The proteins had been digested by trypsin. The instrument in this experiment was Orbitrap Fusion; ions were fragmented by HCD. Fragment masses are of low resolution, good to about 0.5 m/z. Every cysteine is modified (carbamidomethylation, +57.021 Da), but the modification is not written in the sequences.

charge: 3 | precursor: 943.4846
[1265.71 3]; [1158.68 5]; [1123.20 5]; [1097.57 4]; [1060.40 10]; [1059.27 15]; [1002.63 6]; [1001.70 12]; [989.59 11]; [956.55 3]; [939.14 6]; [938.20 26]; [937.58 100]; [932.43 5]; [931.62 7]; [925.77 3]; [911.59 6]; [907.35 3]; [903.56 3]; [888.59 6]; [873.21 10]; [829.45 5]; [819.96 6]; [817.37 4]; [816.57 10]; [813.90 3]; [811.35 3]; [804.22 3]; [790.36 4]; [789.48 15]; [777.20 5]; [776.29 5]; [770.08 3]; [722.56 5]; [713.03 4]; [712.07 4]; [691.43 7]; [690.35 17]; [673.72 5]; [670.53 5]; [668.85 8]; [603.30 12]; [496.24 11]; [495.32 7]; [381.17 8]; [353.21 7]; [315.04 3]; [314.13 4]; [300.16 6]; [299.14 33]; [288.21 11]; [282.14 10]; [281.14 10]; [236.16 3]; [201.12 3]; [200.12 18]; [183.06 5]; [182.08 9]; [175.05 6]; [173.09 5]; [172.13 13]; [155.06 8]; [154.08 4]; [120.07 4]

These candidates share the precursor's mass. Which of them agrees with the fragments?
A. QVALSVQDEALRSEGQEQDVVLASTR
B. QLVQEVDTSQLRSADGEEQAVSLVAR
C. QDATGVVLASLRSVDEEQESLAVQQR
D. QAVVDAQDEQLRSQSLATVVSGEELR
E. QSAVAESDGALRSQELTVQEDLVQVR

QAVVDAQDEQLRSQSLATVVSGEELR, labeled D.

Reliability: high, 99%
Ions assigned: 175.05: y1, 288.21: y2, 603.30: y5, 690.35: y6, 789.48: y7, 888.59: y8, 989.59: y9, 816.57: y15 2+, 873.21: y16 2+, 1001.70: y18 2+, 1059.27: y19 2+, 1123.20: y20 2+, 1158.68: y21 2+, 1265.71: y23 2+, 200.12: b2, 299.14: b3, 956.55: b9, 182.08: b2-H2O, 281.14: b3-H2O, 282.14: b3-NH3, 381.17: b4-NH3, 496.24: b5-NH3, 172.13: a2, 691.43: y6 isotope, 790.36: y7 isotope